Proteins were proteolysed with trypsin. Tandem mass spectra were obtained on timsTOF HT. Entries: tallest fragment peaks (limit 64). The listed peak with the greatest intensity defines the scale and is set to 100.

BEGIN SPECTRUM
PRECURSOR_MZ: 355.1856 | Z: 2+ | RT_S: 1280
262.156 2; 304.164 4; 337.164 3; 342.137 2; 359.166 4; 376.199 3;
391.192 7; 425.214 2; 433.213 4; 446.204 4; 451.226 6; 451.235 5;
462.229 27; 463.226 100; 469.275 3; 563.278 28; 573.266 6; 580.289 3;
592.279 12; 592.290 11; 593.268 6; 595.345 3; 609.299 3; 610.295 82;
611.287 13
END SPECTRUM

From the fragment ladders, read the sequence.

The 2+ precursor at m/z 355.1856 corresponds to a neutral mass of 708.357 Da.

y ions in order from the C-terminus, measured from water plus a proton (19.018):
y2 262.156: +243.138 = perhaps D + K, or R + S (order unknown)
y 463.226: +201.070 = perhaps N + S (order unknown)
y 610.295: +147.069 = F
Subtracting the last y ion from MH+: 99.07 = V

b series, reading in from the N-terminus, initial value a proton (1.007):
b 304.164: +303.157 = perhaps F + R (order unknown)
b 391.192: +87.028 = S
Spacing between the final b ion and MH+ minus water: 300.16 = a gap of unknown composition

Across the two ladders, b 304.164 to the complement of y 463.226: 57.02 = G
Across the two ladders, b 391.192 to the complement of y 262.156: 57.02 = G

Reading, N- to C-terminus: VFGSG[gap 243.138] (unresolved stretches are given as masses).

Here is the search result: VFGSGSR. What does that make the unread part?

243.138 = SR (calculated 243.133)
Whole peptide: calculated 708.355 Da, measured 708.357.

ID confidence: near certain, 99%
Peak labels:
463.226	y5
610.295	y6
592.279	y6-H2O
391.192	b4
593.268	y6-NH3
304.164	b3
446.204	y5-NH3
262.156	y2